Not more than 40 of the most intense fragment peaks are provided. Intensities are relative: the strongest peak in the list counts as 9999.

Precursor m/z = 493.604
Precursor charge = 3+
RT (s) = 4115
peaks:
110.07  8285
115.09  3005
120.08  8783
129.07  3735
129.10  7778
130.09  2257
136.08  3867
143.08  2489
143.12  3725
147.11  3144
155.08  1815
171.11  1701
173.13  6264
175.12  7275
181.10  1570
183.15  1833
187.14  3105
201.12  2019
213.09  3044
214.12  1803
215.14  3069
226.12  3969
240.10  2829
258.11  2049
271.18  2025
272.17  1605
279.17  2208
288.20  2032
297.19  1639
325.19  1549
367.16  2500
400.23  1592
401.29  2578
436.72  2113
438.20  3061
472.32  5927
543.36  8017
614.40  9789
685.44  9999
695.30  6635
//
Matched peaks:
685.44	y7
614.40	y6
543.36	y5
175.12	y1
695.30	b7
472.32	y4
226.12	int PGA
438.20	int QPDP
240.10	b2-H2O
401.29	y3
367.16	int PDPG
258.11	b2
288.20	y2
271.18	y2-NH3
214.12	int AAA
325.19	int PGAV
What it could be:
#1 EQPDPGAVAAAAILR | 0.99
Mods: none
Chemical formula: C64H107N19O21
Calculated monoisotopic mass: 1477.7889 Da
Share of listed intensity explained: 47%
Bonds covered: 9 of 14
Source protein: Triokinase/FMN cyclase (TKFC, Q3LXA3)
Residues: 553-567
Organism: Homo sapiens

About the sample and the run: The sample derives from Homo sapiens. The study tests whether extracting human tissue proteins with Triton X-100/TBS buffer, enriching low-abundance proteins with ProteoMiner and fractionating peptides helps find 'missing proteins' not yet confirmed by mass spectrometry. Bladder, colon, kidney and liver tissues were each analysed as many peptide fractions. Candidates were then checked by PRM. The sample: material: liver tissue; method: LC-MS/MS, Q Exactive HF. How were the ions fragmented? By HCD.